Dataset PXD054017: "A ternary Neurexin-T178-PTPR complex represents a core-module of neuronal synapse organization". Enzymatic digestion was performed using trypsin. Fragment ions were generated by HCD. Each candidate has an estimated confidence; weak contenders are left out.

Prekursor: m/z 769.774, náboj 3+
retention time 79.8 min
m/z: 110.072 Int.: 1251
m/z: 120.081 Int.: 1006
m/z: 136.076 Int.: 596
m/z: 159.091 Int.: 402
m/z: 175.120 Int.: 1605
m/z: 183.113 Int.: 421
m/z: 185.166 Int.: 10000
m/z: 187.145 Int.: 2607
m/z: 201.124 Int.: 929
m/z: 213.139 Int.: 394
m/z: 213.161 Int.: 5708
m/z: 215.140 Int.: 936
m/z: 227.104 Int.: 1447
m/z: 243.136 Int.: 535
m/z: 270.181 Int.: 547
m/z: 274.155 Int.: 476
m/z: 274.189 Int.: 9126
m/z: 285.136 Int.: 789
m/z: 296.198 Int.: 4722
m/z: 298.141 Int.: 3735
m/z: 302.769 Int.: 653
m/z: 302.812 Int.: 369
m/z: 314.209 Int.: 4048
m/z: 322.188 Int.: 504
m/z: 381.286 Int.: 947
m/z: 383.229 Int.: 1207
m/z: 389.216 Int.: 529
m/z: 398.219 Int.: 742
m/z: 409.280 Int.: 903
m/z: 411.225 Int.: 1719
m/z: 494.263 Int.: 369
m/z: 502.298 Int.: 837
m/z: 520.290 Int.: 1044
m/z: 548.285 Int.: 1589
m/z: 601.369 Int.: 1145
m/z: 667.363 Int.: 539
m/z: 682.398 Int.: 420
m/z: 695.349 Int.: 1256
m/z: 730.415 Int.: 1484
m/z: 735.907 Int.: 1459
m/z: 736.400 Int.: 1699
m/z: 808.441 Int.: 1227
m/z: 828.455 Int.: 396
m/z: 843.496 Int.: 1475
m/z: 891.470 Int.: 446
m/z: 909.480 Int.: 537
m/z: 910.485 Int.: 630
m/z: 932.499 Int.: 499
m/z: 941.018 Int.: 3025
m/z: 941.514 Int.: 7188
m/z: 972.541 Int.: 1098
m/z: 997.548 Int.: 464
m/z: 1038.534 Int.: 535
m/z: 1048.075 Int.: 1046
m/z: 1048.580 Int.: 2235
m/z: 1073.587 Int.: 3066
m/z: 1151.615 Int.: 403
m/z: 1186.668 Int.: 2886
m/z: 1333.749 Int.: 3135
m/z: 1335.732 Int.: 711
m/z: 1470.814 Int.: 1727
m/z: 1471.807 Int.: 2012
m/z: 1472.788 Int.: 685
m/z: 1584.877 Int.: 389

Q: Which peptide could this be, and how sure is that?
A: LVTLPEAIHFLTEIEVLDVR [0.99]

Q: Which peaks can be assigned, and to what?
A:
110.072 immonium H
120.081 immonium F
175.120 y1
183.113 internal VT-H2O
185.166 a2
187.145 internal TL-CO
201.124 internal VT
213.161 b2
215.140 internal TL
227.104 internal PE
243.136 y4-NH3²⁺
274.189 y2
285.136 internal HF
296.198 b3-H2O
298.141 internal PEA
314.209 b3
322.188 internal AIH
389.216 y3
398.219 internal IHF
409.280 b4-H2O
411.225 internal LPEA
502.298 y4
548.285 internal PEAIH
601.369 y5
667.363 y11²⁺
730.415 y6
735.907 y12²⁺
843.496 y7
932.499 y16-NH3²⁺
941.018 y16²⁺
972.541 y8
997.548 y17²⁺
1048.075 y18²⁺
1048.580 y18²⁺ 13C
1073.587 y9
1186.668 y10
1333.749 y11
1470.814 y12
1471.807 y12 13C

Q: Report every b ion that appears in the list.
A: b2 and b3.